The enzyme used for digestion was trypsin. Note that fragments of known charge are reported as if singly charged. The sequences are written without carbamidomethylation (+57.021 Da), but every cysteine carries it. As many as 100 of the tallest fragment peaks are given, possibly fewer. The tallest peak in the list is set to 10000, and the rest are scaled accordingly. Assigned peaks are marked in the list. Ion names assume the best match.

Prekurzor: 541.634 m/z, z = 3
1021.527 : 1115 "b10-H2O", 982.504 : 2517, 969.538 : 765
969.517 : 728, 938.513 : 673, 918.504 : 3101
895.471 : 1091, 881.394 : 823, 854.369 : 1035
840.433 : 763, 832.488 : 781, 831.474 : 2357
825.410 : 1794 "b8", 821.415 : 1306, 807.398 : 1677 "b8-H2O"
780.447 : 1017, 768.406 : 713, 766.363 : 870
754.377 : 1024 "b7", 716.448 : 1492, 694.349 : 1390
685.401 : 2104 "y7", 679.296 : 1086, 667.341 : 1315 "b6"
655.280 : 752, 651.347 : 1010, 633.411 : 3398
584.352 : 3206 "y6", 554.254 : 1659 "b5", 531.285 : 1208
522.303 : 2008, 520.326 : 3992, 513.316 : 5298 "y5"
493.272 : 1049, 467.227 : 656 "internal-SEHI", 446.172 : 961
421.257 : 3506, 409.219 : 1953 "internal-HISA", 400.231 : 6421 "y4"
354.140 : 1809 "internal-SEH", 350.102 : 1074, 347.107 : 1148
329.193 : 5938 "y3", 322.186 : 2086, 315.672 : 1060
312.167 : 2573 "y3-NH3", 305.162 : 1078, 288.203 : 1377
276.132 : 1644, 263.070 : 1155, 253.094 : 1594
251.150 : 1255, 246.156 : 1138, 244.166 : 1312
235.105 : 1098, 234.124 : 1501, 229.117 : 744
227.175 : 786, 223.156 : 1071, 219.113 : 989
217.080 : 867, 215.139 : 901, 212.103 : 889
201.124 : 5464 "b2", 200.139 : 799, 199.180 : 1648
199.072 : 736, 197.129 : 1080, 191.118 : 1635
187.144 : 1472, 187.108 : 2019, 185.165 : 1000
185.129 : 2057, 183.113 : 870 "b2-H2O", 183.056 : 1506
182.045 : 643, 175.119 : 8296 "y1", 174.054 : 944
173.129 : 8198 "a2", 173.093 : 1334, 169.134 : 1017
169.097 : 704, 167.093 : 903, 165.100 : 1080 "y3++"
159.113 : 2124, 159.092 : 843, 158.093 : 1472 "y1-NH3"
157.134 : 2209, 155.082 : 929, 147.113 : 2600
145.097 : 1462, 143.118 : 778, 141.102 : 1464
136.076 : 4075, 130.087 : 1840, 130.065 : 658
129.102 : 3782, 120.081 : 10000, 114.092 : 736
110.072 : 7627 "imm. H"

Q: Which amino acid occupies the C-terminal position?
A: Arginine (R).

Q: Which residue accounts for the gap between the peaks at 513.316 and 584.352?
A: They sit 71.036 apart, and that matches alanine (A) (residue mass 71.037).

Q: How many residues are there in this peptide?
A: 16 amino acid residues.

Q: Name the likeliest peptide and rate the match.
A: TVSEHISALTALAPGR (firm, 99%)

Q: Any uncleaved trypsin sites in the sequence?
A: There are none.

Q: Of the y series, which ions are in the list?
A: y1, y3, y4, y5, y6 and y7.

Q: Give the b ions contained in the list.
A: b2, b5, b6, b7 and b8.